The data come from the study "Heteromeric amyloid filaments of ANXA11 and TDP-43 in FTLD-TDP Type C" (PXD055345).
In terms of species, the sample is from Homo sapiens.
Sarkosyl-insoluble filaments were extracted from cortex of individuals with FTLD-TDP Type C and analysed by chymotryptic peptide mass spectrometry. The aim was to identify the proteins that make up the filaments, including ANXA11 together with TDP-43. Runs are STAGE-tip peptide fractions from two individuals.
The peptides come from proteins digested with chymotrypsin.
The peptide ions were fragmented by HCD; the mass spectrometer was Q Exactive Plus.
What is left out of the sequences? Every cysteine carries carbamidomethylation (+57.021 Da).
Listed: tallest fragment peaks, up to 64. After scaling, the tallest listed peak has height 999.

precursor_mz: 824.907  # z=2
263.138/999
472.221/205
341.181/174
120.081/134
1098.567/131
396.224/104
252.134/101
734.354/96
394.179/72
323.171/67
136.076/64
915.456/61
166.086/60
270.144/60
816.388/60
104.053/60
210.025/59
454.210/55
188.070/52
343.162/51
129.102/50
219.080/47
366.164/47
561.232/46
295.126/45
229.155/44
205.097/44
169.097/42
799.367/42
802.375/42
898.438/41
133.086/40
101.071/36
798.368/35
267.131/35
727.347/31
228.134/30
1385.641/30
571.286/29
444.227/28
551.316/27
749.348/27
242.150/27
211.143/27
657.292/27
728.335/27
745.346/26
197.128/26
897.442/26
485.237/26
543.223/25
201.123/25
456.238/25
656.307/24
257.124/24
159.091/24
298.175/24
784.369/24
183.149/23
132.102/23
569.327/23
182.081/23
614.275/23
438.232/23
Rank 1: SMLNDIAAVPATAMPF (prob. 0.99)
Modified residues: none; Chemical formula: C73H117N17O22S2; Calculated monoisotopic mass: 1647.8001 Da; Bond coverage: 8 of 15; Measured neutral mass: 1647.799 Da
Marked peaks:
  263.138 y2
  472.221 PATAM internal
  341.181 PATA internal
  120.081 imm F
  252.134 PAT-H2O internal
  734.354 y7
  394.179 y3
  915.456 b9
  166.086 y1
  270.144 PAT internal
  816.388 b8
  104.053 imm M
  343.162 LND internal
  219.080 b2
  561.232 b5
  169.097 PA internal
  799.367 b8-NH3
  898.438 b9-NH3
  727.347 b7-H2O
  228.134 LN internal
  242.150 AAV internal
  657.292 b6-NH3
  728.335 b7-NH3
  745.346 b7
  197.128 VP internal
  897.442 b9-H2O
  543.223 b5-H2O
  656.307 b6-H2O